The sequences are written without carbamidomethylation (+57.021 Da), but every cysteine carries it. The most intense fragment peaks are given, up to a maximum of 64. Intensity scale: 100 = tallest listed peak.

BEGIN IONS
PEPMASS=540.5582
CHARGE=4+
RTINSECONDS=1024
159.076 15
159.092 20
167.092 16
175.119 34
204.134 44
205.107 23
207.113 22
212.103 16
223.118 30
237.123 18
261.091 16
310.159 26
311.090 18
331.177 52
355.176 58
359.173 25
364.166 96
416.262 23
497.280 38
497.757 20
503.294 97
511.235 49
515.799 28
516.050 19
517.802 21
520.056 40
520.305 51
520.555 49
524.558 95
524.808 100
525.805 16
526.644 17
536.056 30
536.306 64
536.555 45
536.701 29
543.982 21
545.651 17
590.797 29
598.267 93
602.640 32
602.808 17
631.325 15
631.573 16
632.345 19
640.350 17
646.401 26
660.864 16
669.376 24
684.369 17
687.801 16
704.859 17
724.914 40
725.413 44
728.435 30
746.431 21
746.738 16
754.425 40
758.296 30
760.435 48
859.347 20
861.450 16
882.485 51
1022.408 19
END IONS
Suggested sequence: M[+15.9949]LRYCKVIRVIAHSQIR (0.90)
Calculated mass: 2158.1980 Da
Precursor error: +2.7 ppm
Explained intensity: 31%
Cleavages seen: 6 of 16
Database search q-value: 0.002
Measured neutral mass: 2158.204 Da
Explained peaks:
  175.119 y(1)
  416.262 y(3)
  503.294 y(4)
  524.558 parent-CH4SO++++
  524.808 parent-CH4SO++++ isotope
  536.056 parent-H2O++++
  536.306 parent-NH3++++
  536.555 parent-NH3++++ isotope
  640.350 y(5)
  646.401 y(11)++
  724.914 b(11)++
  725.413 b(11)++ isotope
  760.435 b(12)++

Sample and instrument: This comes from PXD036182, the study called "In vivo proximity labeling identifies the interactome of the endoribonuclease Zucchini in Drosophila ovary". Source species: Drosophila melanogaster. Sample conditions: material: ovary; genotype: transgenic Zucchini-TurboID; treatment: bait: Zucchini-TurboID; extract: streptavidin-enriched biotinylated peptides. Protease for the digest: trypsin. Mass spectrometer: Orbitrap Eclipse. Fragmentation method: HCD.